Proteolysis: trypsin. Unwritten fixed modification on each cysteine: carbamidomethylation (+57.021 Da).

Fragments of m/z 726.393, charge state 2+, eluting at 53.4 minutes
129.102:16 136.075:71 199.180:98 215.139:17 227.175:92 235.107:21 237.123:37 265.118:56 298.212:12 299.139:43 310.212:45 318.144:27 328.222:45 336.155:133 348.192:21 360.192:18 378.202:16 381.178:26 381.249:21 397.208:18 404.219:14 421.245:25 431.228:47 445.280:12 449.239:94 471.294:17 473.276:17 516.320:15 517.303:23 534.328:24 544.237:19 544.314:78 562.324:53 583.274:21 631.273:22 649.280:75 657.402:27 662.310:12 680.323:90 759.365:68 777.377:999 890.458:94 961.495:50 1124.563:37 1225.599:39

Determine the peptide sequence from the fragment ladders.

The 2+ precursor at m/z 726.393 corresponds to a neutral mass of 1450.771 Da.

y series, read from the C-terminus, starting from water plus a proton (19.018):
y ion 397.208: +378.190 = a stretch of undetermined residues
y ion 583.274: +186.066 = a gap that could be W, or A + D, or E + G
y ion 680.323: +97.049 = P
y ion 777.377: +97.054 = P
y ion 890.458: +113.081 = L/I
y ion 961.495: +71.037 = A
y ion 1124.563: +163.068 = Y
y ion 1225.599: +101.036 = T
Taking the last y ion from MH+ leaves 226.18 = perhaps L/I + L/I

Reading the b ions from the N-terminus, with a proton (1.007) as the start:
b2 227.175: +226.168 = perhaps L/I + L/I
b3 328.222: +101.047 = T
b5 562.324: +234.102 = a gap that could be A + Y, or F + S, or H + P

What the steps support is {226.168}TYALPP{186.066}{378.190}; they leave the rest open. L stands for leucine or isoleucine, which have the same mass.

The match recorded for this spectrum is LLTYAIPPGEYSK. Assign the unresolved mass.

- LL: calculated 226.168, observed 226.168
- GE: calculated 186.064, observed 186.066
- YSK: calculated 378.190, observed 378.190
The whole peptide comes to 1450.771 Da, against 1450.771 measured.

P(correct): 99%
Peak identities: 777.38 (y7) | 336.16 (internal-TYA) | 199.18 (a2) | 890.46 (y8) | 449.24 (internal-LTYA) | 227.18 (b2) | 680.32 (y6) | 544.31 (b5-H2O) | 136.08 (imm(Y)) | 759.37 (y7-H2O) | 265.12 (internal-TY) | 562.32 (b5) | 961.50 (y9) | 328.22 (b3) | 310.21 (b3-H2O) | 1225.60 (y11) | 237.12 (internal-TY-CO) | 1124.56 (y10) | 657.40 (b6-H2O) | 318.14 (internal-TYA-H2O) | 381.18 (internal-PPGE) | 534.33 (a5) | 631.27 (internal-PPGEYS) | 235.11 (internal-YA) | 348.19 (internal-YAI) | 583.27 (y5) | 544.24 (internal-PPGEY) | 397.21 (y3) | 360.19 (internal-LTY-H2O) | 215.14 (internal-LT) | 473.28 (b4-H2O) | 378.20 (internal-LTY) | 129.10 (y1-H2O) | 662.31 (y6-H2O)